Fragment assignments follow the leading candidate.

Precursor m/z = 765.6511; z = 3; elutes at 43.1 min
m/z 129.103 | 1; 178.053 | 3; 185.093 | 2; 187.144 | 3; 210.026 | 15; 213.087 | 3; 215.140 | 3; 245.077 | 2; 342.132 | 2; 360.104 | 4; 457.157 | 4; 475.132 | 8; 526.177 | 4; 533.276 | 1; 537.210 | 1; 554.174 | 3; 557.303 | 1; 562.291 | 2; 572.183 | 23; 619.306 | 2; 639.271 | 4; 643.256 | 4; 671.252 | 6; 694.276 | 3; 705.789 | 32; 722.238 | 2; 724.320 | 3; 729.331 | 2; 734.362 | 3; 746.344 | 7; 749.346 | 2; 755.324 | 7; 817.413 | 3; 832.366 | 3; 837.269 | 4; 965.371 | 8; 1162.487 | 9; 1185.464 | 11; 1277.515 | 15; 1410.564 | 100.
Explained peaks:
  722.238 y6
  837.269 y7 +D
  965.371 y8 +K
  1185.464 y10 +GY
  1410.564 y12 +PQ
  705.789 y12++
  755.324 y13++ +V
  694.276 y18+++
  215.140 b2 +LT
  187.144 a2
  185.093 internal PD-CO
  213.087 internal PD
  245.077 internal DE
  342.132 internal PDE
  360.104 internal DED
  457.157 internal PDED
  475.132 internal DEDD
  572.183 internal PDEDD
  671.252 internal PDEDDV
Top hit: LTPDEDDVPQGYKDKDDDDD
Probability correct: 0.90
Modifications: none | Formula: C94H139N23O44 | Precursor mass error: -1.4 ppm | Intensity explained: 72% | Bond coverage: 7 of 19 | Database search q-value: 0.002 | Measured neutral mass: 2293.931 Da

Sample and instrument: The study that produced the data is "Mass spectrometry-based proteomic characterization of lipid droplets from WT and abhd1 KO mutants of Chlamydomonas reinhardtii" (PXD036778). Derived from Chlamydomonas reinhardtii. Sample conditions: material: isolated lipid droplets; treatment: nitrogen starvation; genotype: abhd1-1 knockout. The proteins underwent trypsin digestion. These spectra were measured on Q Exactive HF.